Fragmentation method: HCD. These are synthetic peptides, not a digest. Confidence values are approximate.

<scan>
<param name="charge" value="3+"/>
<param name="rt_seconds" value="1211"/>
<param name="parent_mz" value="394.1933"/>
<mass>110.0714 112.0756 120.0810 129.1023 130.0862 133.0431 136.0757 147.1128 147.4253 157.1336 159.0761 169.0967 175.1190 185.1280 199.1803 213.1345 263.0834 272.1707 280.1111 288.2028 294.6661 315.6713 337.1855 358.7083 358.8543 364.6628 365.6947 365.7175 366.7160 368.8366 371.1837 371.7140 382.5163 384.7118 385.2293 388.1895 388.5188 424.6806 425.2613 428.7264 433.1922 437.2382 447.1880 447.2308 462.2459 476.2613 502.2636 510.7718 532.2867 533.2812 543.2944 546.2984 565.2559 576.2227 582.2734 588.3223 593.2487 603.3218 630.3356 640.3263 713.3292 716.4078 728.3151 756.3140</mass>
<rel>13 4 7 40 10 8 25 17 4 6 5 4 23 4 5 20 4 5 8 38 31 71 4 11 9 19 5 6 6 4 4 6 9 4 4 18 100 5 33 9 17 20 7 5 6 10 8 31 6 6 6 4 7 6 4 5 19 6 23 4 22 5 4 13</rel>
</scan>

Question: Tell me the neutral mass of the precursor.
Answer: The expression (m/z − 1.00728) × 3 evaluates to 1179.558 Da.

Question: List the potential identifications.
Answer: {"C[Carbamidomethyl]FREYHIR": 0.99}

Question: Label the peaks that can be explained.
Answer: 388.5188 (prec-NH3+++); 288.2028 (y2+); 425.2613 (y3+); 510.7718 (y7++); 294.6661 (y4++); 136.0757 (Imm-Y); 175.1190 (y1+); 213.1345 (y3++); 437.2382 (y6++); 593.2487 (b4+); 388.1895 (prec-H2O+++); 756.3140 (b5+); 110.0714 (Imm-H); 428.7264 (y6-NH3++); 502.2636 (y7-NH3++); 280.1111 (a2+); 133.0431 (a1+); 565.2559 (a4+); 120.0810 (Imm-F); 447.1880 (b6++); 576.2227 (b4-NH3+); 588.3223 (y4+); 728.3151 (a5+)